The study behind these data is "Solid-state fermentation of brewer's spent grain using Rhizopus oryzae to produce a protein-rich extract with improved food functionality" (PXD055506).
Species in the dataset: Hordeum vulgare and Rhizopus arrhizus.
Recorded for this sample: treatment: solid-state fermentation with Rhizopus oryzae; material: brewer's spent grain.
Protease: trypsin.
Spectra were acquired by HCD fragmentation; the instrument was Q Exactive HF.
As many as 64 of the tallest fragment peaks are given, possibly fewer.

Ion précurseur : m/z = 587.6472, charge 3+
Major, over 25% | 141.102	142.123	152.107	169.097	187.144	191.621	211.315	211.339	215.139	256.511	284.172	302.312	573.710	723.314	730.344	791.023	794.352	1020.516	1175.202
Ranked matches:
1. LTPATLGSLIAM(+15.99)YEHK (very likely, 90%)
Share of listed intensity explained: 32% | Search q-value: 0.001
Peaks accounted for:
187.14  a2
215.14  b2
284.17  y2
723.31  y5
794.35  y6
1020.52  y8